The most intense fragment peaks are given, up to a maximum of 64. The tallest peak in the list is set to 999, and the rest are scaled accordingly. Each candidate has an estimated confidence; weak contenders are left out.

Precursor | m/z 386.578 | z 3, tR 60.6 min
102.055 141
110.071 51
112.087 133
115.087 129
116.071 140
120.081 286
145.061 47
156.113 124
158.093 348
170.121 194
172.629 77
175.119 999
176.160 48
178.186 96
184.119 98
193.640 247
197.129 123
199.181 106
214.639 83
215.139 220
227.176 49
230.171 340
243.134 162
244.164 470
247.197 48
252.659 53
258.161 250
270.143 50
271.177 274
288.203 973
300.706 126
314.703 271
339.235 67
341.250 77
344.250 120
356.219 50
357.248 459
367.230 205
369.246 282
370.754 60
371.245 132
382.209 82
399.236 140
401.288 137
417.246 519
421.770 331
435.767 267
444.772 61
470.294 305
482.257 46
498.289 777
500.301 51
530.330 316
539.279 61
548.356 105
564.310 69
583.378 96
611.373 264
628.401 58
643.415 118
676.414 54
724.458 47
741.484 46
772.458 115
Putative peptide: [TMT6plex]-RELIELR (65%); else [TMT6plex]-RELLELR (35%)
These differ only by I and L, which have the same mass.
Annotation, assuming the first:
102.055,imm(E)
112.087,imm(R-NH3)
158.093,y1-NH3
175.119,y1
193.640,b1(2+)
199.181,internal-LI-CO
215.139,internal-EL-CO
227.176,internal-LI
230.171,tag ion
243.134,internal-EL
258.161,b2(2+)
271.177,y2-NH3
288.203,y2
314.703,b3(2+)
356.219,internal-ELI
371.245,b4(2+)
399.236,y3-H2O
417.246,y3
435.767,b5(2+)
498.289,b2-NH3
530.330,y4
611.373,b3-NH3
628.401,b3
643.415,y5
724.458,b4-NH3
741.484,b4
772.458,y6

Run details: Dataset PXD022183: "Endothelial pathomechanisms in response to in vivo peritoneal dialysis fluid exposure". Sample: Homo sapiens. The peptides result from digestion with trypsin. The instrument was Q Exactive, and the fragmentation method was HCD.